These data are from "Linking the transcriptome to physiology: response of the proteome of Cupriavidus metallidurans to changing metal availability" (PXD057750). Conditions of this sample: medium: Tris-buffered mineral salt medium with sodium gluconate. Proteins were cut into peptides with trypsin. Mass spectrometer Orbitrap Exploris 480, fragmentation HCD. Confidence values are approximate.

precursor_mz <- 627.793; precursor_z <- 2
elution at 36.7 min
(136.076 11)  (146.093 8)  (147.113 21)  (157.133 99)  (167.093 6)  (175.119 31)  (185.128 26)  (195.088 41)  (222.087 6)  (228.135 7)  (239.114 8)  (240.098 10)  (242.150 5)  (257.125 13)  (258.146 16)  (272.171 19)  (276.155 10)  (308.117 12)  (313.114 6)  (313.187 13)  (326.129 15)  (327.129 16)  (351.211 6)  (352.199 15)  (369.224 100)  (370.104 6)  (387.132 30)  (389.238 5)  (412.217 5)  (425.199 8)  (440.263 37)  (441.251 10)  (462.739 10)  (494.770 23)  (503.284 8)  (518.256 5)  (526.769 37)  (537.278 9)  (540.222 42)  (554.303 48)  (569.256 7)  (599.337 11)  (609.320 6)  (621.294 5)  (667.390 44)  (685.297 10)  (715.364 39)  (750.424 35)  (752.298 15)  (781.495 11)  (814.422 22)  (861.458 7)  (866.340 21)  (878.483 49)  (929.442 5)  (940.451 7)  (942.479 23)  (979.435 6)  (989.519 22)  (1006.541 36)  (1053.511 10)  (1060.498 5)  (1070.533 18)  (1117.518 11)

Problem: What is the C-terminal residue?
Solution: Lysine [K].

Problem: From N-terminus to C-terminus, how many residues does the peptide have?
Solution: Peptide length = 11 residues.

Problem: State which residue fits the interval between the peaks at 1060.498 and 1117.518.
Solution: The two peaks differ by 57.020; this matches glycine (G), residue mass 57.021.

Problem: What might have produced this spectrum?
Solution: HGMVDPDNLEK (near certain, 99%)

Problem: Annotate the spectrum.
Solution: 540.222 b5, 195.088 b2, 715.364 y6, 147.113 y1, 866.340 b8, 327.129 int PDN, 258.146 y2-H2O, 326.129 b3, 752.298 b7, 308.117 b3-H2O, 1117.518 y10, 276.155 y2, 503.284 y4, 425.199 b4, 569.256 int PDNLE, 979.435 b9, 167.093 a2, 1060.498 y9, 389.238 y3
Another precursor seems to contribute: AIQQM(+15.99)LNAPPR (2+, m/z 627.83): 175.119 y1, 185.128 b2, 272.171 y2, 313.187 b3, 369.224 y3, 440.263 y4, 554.303 y5, 667.390 y6, 814.422 y7, 942.479 y8